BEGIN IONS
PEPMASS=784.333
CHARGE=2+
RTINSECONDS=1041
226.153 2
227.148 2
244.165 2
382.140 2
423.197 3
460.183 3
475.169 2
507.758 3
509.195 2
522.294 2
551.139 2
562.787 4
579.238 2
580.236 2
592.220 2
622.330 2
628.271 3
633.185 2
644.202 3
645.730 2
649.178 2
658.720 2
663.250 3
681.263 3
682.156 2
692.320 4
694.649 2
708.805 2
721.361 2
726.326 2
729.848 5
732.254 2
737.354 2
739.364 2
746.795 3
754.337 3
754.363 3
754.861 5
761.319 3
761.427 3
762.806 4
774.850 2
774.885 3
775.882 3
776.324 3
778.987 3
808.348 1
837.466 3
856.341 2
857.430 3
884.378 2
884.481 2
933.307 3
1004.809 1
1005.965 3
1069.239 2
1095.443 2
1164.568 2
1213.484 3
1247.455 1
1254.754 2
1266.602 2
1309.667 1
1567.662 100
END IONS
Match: FRC(cam)DIDC(cam)QNDPK
Confidence: 0.90
Other possibilities: none
Molecular formula: C63H98N20O23S2 | Calculated monoisotopic mass: 1566.6555 Da | Explained intensity: 44% | Observed mass: 1566.651 Da | Order taken from the database: F1-D4, C7-Q8, N9-D10, P11-K12
Ion assignments: y2 = 244.165; y6 = 761.319; b4 = 579.238; b5 = 692.320; b8 = 1095.443; y10-NH3 = 1247.455; p = 1567.662

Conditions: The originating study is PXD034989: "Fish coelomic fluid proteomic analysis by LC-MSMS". Enzyme: trypsin. Instrument | timsTOF Pro.